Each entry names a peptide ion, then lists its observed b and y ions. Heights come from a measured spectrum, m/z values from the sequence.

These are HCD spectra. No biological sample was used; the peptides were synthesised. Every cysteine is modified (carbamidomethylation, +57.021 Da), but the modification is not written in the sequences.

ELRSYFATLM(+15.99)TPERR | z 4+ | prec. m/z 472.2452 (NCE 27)
(545.787, 100%) y9^2+
(510.269, 85%) y8^2+
(459.745, 26%) y7^2+
(649.330, 20%) b5
(619.322, 19%) y10^2+
(403.203, 13%) y6^2+
(778.377, 12%) b13^2+
(796.399, 8%) b6
(331.220, 6%) y2
(548.616, 6%) y13^3+
(340.515, 4%) y8^3+
(175.119, 3%) y1
(586.310, 3%) y14^3+
(306.832, 2%) y7^3+
(329.685, 2%) y5^2+
(398.703, 2%) b6^2+
(486.267, 2%) b4
(867.436, 2%) b7
(325.169, 1%) b5^2+
(364.194, 1%) y9^3+
(413.217, 1%) y10^3+
(557.315, 1%) y4

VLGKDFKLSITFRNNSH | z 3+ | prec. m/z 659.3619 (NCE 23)
(658.857, 100%) y11^2+
(156.077, 36%) y1
(882.463, 30%) y15^2+
(911.005, 13%) b16^2+
(789.905, 11%) y13^2+
(213.160, 7%) b2
(732.391, 6%) y12^2+
(875.412, 5%) y7
(243.109, 2%) y2
(270.181, 2%) b3
(513.303, 2%) b5
(538.268, 2%) y9^2+
(594.810, 2%) y10^2+
(853.952, 2%) y14^2+
(867.489, 2%) b15^2+
(939.005, 2%) y16^2+
(1075.528, 2%) y9

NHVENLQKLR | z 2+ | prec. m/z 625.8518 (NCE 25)
(252.109, 100%) b2
(999.595, 92%) y8
(900.526, 78%) y7
(568.830, 50%) y9^2+
(351.178, 49%) b3
(771.484, 20%) y6
(480.220, 14%) b4
(175.119, 13%) y1
(544.357, 10%) y4
(288.203, 9%) y2
(416.298, 9%) y3
(657.441, 8%) y5
(500.301, 7%) y8^2+
(707.347, 7%) b6
(835.406, 6%) b7
(1076.585, 6%) b9
(594.263, 4%) b5
(963.501, 4%) b8

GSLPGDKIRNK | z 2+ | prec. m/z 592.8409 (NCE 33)
(464.272, 100%) y8^2+
(927.537, 70%) y8
(830.484, 19%) y7
(658.436, 14%) y5
(530.341, 8%) y4
(415.746, 6%) y7^2+
(520.814, 6%) y9^2+
(773.463, 6%) y6
(417.257, 4%) y3
(147.113, 2%) y1
(261.156, 2%) y2
(329.722, 2%) y5^2+
(145.061, 1%) b2
(387.235, 1%) y6^2+
(519.788, 1%) b10^2+
(1040.621, 1%) y9

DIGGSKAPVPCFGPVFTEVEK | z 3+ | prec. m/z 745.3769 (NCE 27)
(705.342, 100%) y12^2+
(825.446, 76%) b9
(1003.506, 47%) y19^2+
(1005.525, 30%) y9
(948.504, 27%) y8
(1152.594, 21%) y10
(229.118, 20%) b2
(474.755, 18%) y8^2+
(629.325, 15%) b7
(752.383, 15%) y6
(1409.677, 15%) y12
(363.693, 7%) b8^2+
(605.314, 7%) y5
(1082.530, 6%) b11
(503.266, 5%) y9^2+
(1312.624, 5%) y11
(656.816, 4%) y11^2+
(974.995, 4%) y18^2+
(147.113, 3%) y1
(276.155, 3%) y2
(286.140, 3%) b3
(375.224, 3%) y3
(461.753, 3%) b10^2+
(504.266, 3%) y4
(558.288, 3%) b6
(643.814, 3%) b13^2+
(726.378, 3%) b8
(851.451, 3%) y7
(1229.598, 3%) b12
(1286.620, 3%) b13
(1605.798, 3%) y14
(343.161, 2%) b4
(430.193, 2%) b5
(541.769, 2%) b11^2+
(576.800, 2%) y10^2+
(615.303, 2%) b12^2+
(838.921, 2%) y15^2+
(902.969, 2%) y16^2+
(946.485, 2%) y17^2+

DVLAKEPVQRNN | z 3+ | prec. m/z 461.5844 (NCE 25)
(584.825, 100%) y10^2+
(528.283, 33%) y9^2+
(727.385, 24%) y6
(215.103, 20%) b2
(492.765, 18%) y8^2+
(531.263, 11%) y4
(856.427, 8%) y7
(133.061, 7%) y1
(428.717, 3%) y7^2+
(328.187, 2%) b3
(403.205, 2%) y3
(656.361, 2%) b6
(247.104, 1%) y2
(364.196, 1%) y6^2+
(377.211, 1%) b7^2+
(630.332, 1%) y5
(984.522, 1%) y8

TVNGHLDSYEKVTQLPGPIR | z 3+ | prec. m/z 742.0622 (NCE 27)
(539.330, 100%) y5
(881.520, 58%) y8
(1012.532, 50%) y18^2+
(672.333, 33%) b12^2+
(843.428, 33%) b15^2+
(652.414, 25%) y6
(737.358, 25%) b7
(780.473, 25%) y7
(1116.496, 25%) b10
(201.123, 17%) b2
(622.331, 17%) b6
(744.414, 17%) y13^2+
(801.928, 17%) y14^2+
(858.470, 17%) y15^2+
(926.999, 17%) y16^2+
(980.589, 17%) y9
(509.247, 8%) b5
(554.846, 8%) y10^2+
(722.857, 8%) b13^2+
(786.886, 8%) b14^2+
(955.510, 8%) y17^2+
(1025.534, 8%) b19^2+